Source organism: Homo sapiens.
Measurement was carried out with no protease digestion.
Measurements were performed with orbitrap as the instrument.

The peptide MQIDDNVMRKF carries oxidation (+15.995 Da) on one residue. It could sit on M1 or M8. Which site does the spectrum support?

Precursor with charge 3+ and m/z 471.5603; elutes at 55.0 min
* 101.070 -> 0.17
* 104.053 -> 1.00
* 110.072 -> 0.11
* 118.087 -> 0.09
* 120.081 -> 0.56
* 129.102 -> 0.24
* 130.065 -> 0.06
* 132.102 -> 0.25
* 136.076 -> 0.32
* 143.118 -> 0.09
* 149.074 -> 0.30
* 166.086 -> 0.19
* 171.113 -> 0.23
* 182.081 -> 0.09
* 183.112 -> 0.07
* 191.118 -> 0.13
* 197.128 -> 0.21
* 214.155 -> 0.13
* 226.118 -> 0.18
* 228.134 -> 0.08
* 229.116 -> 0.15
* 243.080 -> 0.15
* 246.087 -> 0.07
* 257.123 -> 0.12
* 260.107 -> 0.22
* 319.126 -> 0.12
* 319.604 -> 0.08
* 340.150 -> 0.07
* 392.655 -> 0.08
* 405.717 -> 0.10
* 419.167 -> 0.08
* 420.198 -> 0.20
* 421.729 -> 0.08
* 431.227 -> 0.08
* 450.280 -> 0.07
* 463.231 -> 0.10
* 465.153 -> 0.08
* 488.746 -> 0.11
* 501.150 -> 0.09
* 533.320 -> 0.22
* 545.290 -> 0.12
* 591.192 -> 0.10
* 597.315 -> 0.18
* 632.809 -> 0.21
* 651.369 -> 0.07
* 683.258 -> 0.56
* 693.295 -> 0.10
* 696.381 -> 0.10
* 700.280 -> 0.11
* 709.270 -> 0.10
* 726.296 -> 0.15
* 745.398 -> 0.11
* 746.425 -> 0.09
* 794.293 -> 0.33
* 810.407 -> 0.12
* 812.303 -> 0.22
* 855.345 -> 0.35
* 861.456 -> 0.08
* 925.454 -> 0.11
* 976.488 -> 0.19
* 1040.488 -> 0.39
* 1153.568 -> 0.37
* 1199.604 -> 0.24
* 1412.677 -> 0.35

Looking at b2 at 260.107, y8 at 1040.488 and y9 at 1153.568, the match is with M8, not with M1. M8 is the site: MQIDDNVM[Oxidation]RKF.

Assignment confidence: firm, 99%
Fragment ions: 104.053 = M immonium, 120.081 = F immonium, 1040.488 = y8, 1153.568 = y9, 533.320 = y4-CH4SO, 260.107 = b2, 632.809 = y10-NH3++, 976.488 = y8-CH4SO, 166.086 = y1, 597.315 = y4, 101.070 = Q immonium, 243.080 = b2-NH3, 925.454 = y7, 463.231 = y7++, 696.381 = y5, 405.717 = y6++, 746.425 = y6-CH4SO, 861.456 = y7-CH4SO, 450.280 = y3